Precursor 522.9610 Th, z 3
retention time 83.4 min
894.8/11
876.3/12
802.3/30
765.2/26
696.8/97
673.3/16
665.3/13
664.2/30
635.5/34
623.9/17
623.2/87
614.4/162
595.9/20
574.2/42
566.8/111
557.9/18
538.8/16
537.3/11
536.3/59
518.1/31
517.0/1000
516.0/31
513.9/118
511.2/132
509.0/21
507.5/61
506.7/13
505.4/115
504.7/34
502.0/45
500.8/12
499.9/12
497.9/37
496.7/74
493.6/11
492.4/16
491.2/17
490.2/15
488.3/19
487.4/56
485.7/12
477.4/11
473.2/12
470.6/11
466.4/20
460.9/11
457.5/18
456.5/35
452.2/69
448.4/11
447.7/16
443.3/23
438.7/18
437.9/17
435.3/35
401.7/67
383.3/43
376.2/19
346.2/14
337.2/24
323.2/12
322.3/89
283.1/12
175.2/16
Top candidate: (tmt)-SASVVETQTLFR (confident, 99%)
Elemental formula: C66[13C]4H116N17[15N]O22 | Theoretical neutral mass: 1565.8616 Da | Precursor mass error: -0.3 ppm | Explained intensity: 31% | Bonds covered: 7 of 11 | Stretches of unproven order: S1-V4, V5-E6
Annotation: 322.3 y2, 383.3 y6^2+, 401.7 b6^2+, 435.3 y3, 443.3 b7-H2O^2+, 452.2 b7^2+, 507.5 b8-H2O^2+, 536.3 y4, 537.3 y4 isotope, 566.8 b9^2+, 574.2 b4, 614.4 b10-H2O^2+, 623.2 b10^2+, 664.2 y5, 665.3 y5 isotope, 696.8 b11^2+, 802.3 b6

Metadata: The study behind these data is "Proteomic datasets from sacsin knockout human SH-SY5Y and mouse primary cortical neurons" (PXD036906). Organism(s): Mus musculus. Enzyme: trypsin. The spectra were recorded with CID fragmentation. Fragment masses are of low resolution, good to about 0.5 m/z.